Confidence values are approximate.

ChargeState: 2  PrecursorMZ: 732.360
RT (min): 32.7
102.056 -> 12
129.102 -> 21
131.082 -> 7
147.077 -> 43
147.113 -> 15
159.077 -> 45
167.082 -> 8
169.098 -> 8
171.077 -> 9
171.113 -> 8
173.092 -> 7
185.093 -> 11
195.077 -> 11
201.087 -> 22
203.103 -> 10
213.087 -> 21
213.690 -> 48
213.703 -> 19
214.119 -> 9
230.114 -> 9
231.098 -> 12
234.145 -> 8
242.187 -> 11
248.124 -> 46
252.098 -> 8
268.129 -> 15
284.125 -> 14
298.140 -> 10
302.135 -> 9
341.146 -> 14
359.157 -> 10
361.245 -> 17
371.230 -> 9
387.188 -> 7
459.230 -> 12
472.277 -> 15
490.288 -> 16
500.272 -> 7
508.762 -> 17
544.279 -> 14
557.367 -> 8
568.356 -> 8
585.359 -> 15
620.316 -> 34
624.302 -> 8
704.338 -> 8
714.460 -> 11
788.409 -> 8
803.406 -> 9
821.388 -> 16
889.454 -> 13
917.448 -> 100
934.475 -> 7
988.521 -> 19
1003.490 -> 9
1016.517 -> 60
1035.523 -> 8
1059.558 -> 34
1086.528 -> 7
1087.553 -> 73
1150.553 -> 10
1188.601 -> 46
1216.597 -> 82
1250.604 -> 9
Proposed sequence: GGVSYRPAEVAETGA
Posterior probability: 99%
Protein's organism: Homo sapiens; Precursor neutral mass: 1462.705 Da; Residues the ladder does not order: G1-V3, S4-R6, P7-A8, G14-A15
Peaks accounted for: 102.056 imm E | 131.082 internal TG-CO | 147.077 y2 | 159.077 internal TG | 169.098 internal PA | 171.113 internal VA | 173.092 internal AE-CO | 201.087 internal AE | 203.103 internal ET-CO | 213.087 internal ET-H2O | 214.119 b3 | 230.114 y3-H2O | 231.098 internal ET | 248.124 y3 | 284.125 internal AET-H2O | 298.140 internal PAE | 302.135 internal AET | 359.157 y4-H2O | 459.230 b9 2+ | 508.762 b10 2+ | 544.279 b11 2+ | 620.316 b6 | 788.409 b8 | 889.454 a9 | 917.448 b9 | 988.521 a10 | 1016.517 b10 | 1059.558 a11 | 1087.553 b11 | 1188.601 a12 | 1216.597 b12 | 1250.604 y12

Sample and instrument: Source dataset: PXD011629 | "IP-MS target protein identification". The digest was prepared with trypsin. These are HCD spectra.